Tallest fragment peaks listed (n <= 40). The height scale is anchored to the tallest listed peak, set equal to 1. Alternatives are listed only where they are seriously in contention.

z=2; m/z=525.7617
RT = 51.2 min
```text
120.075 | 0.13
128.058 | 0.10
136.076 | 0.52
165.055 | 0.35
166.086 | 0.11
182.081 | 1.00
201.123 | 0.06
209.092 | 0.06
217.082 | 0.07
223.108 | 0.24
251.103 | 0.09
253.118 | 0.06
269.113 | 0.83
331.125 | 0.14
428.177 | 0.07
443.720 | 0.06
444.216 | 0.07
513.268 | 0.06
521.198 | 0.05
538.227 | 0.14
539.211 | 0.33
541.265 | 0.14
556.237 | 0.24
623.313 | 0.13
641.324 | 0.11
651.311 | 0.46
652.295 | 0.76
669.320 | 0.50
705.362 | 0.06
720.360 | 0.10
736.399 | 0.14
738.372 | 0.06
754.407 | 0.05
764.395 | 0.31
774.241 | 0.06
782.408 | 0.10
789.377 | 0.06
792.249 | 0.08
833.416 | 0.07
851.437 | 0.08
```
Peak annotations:
mz,ion
136.076,Imm-Y
182.081,y1
201.123,int(IS)
209.092,b2-NH3
217.082,int(SE)
251.103,y2-H2O
269.113,y2
331.125,int(SEN)
428.177,int(PSEN)
538.227,b5-H2O
539.211,b5-NH3
541.265,int(PSENL)
556.237,b5
641.324,a6
651.311,b6-H2O
652.295,b6-NH3
669.320,b6
720.360,y6-H2O
738.372,y6
754.407,a7
764.395,b7-H2O
782.408,b7
Peptide: QPSENLISY, 99%
Modifications: none
Formula: C46H71N11O17
Calculated mass: 1049.5029 Da
Precursor error: +5.6 ppm
Explained intensity: 76%
Bond coverage: 5 of 8
Protein: Retinoblastoma-associated protein (RB1, P06400)
Organism: Homo sapiens
Order not fixed by the main ion series: Q1-S3, E4-N5

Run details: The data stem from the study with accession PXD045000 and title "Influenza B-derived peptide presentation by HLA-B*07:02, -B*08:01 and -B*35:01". The analysed material came from Homo sapiens. The sample: strain: C1R.B*35:01; material: B-lymphoblastoid cells; genotype: transfected with HLA-B*35:01; treatment: uninfected; extract: HLA class I peptides immunopurified with W6/32 antibody; fraction: pool 6. Protease: none. Recorded on Q Exactive.